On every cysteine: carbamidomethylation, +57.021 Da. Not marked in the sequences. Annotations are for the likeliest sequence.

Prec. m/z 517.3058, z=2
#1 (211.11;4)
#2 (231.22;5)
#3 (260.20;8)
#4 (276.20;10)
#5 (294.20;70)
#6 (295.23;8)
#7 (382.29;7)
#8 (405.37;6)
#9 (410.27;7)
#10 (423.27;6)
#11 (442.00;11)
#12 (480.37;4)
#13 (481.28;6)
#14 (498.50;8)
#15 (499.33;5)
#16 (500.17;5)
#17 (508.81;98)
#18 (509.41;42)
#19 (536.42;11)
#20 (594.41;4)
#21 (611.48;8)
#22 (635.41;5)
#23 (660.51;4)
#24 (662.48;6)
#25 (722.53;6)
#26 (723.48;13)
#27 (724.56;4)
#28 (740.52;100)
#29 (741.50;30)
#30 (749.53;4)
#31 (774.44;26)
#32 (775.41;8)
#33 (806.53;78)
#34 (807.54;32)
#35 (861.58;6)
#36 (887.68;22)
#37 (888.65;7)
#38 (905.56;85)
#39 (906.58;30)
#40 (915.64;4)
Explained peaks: {"211.11": "b2-NH3+", "276.20": "y2-H2O+", "294.20": "y2+", "382.29": "b4-NH3+", "405.37": "y3-H2O+", "423.27": "y3+", "480.37": "b5-H2O+", "481.28": "b5-NH3+", "498.50": "b5+", "536.42": "y4+", "594.41": "b6-NH3+", "611.48": "b6+", "635.41": "y5+", "722.53": "b7-H2O+", "723.48": "b7-NH3+", "724.56": "b7-NH3+ isotope", "740.52": "b7+", "741.50": "b7+ isotope", "749.53": "y6+", "806.53": "y7+", "807.54": "y7+ isotope", "887.68": "b8+", "905.56": "y8+", "906.58": "y8+ isotope"}
Leading candidate: KVGNVIEFK (99%)
Chemical formula: C48H80N12O13
Calculated mass: 1032.5968 Da
Error: +0.3 ppm
Matched intensity: 69%
Cleavages seen: 8 of 8
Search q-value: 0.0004
Source protein: Uncharacterized protein YkvS (ykvS, O31684)
Species: Bacillus subtilis
Observed mass: 1032.597 Da

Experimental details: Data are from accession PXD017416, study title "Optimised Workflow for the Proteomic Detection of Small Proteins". In terms of species, the sample is from Bacillus subtilis subsp. subtilis str. 168. Sample conditions: strain: 168 trp+; material: cells (intracellular proteins); extract: Lys-C digest; method: LTQ Orbitrap Elite, CID. Note that fragmentation was by CID. Low-resolution MS/MS; allow 0.5 m/z on fragment masses.